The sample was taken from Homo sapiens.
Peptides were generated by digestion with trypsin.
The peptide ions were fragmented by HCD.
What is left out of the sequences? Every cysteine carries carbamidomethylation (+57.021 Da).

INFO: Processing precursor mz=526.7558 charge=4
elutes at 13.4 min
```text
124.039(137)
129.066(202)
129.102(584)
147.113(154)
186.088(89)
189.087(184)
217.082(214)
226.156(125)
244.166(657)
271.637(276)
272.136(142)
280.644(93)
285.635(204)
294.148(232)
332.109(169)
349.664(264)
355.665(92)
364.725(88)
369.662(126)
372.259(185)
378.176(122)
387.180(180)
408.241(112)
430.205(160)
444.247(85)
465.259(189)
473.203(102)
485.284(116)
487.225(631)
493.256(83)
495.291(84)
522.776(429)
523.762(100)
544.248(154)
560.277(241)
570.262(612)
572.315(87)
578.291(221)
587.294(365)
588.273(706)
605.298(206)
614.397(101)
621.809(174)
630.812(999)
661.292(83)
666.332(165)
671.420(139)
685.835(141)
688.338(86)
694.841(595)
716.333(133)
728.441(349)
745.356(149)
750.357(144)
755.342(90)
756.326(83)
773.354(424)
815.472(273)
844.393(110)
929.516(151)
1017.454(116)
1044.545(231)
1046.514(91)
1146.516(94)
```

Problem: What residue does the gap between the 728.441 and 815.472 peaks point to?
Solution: For a gap of 87.031, the match is serine (S), with residue mass 87.032.

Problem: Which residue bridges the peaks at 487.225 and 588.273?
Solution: Observed difference: 101.048. Matching residue: threonine (T). Residue mass: 101.048.

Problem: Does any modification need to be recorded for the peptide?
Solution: No reportable modification.

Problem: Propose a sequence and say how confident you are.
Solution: DRASGTQGASEDNSGGGGKKPK (99%)

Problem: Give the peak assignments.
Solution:
147.113 → y_1 +K
244.166 → y_2 +P
372.259 → y_3 +K
614.397 → y_6 +GGK
671.420 → y_7 +G
728.441 → y_8 +G
364.725 → y_8 2+
815.472 → y_9 +S
408.241 → y_9 2+
929.516 → y_10 +N
465.259 → y_10 2+
1044.545 → y_11 +D
522.776 → y_11 2+
587.294 → y_12 2+ +E
630.812 → y_13 2+ +S
666.332 → y_14 2+ +A
694.841 → y_15 2+ +G
272.136 → b_2 +DR
430.205 → b_4 +AS
487.225 → b_5 +G
588.273 → b_6 +T
716.333 → b_7 +Q
773.354 → b_8 +G
387.180 → b_8 2+
844.393 → b_9 +A
129.102 → y_1-H2O
226.156 → y_2-H2O
578.291 → y_12-H2O 2+
621.809 → y_13-H2O 2+
685.835 → y_15-H2O 2+
750.357 → y_16-NH3 2+
570.262 → b_6-H2O
285.635 → b_6-H2O 2+
349.664 → b_7-H2O 2+
755.342 → b_8-H2O
756.326 → b_8-NH3
378.176 → b_8-H2O 2+
560.277 → a_6
688.338 → a_7
745.356 → a_8
129.066 → int. GA
186.088 → int. QG
189.087 → int. SE-CO
217.082 → int. SE
332.109 → int. SED

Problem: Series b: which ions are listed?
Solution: b2, b4, b5, b6, b7, b8 and b9.